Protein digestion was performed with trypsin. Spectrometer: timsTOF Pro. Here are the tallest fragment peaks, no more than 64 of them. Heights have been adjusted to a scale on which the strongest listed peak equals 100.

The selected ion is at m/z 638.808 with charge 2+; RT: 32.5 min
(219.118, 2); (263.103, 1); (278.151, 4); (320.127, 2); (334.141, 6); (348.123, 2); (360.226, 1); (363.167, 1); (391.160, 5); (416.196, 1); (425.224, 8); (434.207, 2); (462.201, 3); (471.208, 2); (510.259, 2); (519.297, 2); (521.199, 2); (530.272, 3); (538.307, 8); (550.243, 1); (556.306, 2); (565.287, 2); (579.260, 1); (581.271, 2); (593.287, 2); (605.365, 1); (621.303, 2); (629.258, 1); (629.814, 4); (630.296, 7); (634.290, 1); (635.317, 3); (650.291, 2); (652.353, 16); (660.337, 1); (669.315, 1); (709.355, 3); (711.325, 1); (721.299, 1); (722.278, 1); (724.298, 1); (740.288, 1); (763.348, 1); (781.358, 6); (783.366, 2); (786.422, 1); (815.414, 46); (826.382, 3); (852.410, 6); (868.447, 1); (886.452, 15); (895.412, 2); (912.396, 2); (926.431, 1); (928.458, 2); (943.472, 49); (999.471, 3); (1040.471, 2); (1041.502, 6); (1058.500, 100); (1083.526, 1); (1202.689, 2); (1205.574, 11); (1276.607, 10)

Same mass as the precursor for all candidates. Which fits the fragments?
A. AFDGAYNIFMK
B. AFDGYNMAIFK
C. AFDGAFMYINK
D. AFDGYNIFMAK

Select A (AFDGAYNIFMK).

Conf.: secure
Peak annotations: 263.103 -> int. FD | 278.151 -> y2 | 320.127 -> int. FDG | 334.141 -> b3 | 363.167 -> a4 | 391.160 -> b4 | 425.224 -> y3 | 434.207 -> a5 | 462.201 -> b5 | 538.307 -> y4 | 630.296 -> prec-NH3^2 | 635.317 -> y5-NH3 | 652.353 -> y5 | 721.299 -> b7-H2O | 722.278 -> b7-NH3 | 815.414 -> y6 | 886.452 -> y7 | 943.472 -> y8 | 999.471 -> b9 | 1058.500 -> y9 | 1205.574 -> y10 | 1276.607 -> prec